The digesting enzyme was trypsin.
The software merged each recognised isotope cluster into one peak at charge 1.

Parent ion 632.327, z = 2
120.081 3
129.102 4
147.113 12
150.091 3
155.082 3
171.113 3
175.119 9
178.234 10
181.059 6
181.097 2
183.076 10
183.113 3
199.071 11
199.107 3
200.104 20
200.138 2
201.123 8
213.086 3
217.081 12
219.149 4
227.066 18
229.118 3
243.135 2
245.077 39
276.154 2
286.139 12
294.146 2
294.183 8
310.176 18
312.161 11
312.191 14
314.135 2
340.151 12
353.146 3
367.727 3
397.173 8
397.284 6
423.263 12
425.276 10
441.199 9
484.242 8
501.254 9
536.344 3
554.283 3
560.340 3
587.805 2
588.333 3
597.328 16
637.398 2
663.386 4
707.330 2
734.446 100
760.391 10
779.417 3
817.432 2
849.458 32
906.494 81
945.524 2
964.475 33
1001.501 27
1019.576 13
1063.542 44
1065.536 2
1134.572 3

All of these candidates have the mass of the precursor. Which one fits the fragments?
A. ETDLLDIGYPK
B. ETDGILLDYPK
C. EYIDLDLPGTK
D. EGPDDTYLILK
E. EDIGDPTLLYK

E

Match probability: 99%
Interpreted peaks:
147.113,y1
310.176,y2
423.263,y3
536.344,y4
637.398,y5
734.446,y6
367.727,y6(2+)
906.494,y8
1019.576,y9
245.077,b2
129.102,y1-18
227.066,b2-18
340.151,b3-18
397.173,b4-18
217.081,a2
171.113,internal-IG
181.097,internal-PT-18
199.107,internal-PT
201.123,internal-DI-28
213.086,internal-DP
229.118,internal-DI
286.139,internal-DIG
294.183,internal-PTL-18
312.191,internal-PTL
314.135,internal-DPT
425.276,internal-PTLL